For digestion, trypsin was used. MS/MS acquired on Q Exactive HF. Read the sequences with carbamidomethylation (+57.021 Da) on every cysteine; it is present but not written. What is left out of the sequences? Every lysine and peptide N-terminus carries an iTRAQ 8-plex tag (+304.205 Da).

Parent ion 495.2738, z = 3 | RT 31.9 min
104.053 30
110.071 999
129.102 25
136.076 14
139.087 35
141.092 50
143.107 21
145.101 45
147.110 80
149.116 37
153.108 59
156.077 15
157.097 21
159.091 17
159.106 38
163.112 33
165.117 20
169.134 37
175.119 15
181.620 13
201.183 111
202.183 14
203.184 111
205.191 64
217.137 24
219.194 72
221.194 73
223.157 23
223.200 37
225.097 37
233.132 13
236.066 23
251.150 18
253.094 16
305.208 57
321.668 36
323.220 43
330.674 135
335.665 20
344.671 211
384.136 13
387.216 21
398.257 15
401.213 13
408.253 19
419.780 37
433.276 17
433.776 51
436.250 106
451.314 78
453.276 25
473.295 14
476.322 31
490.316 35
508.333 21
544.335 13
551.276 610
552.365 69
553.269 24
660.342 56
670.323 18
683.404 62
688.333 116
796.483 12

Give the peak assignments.
ion	m/z
imm M	104.053
imm H	110.071
internal-HL	251.150
intact tag	305.208
b3-H2O^2	335.665
b3^2	344.671
b4^2	401.213
a1	408.253
b1	436.250
y1	451.314
b2	551.276
y2	552.365
a3	660.342
b3-H2O	670.323
y3	683.404
b3	688.333
y4	796.483

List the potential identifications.
1. MDHLMTK (confident)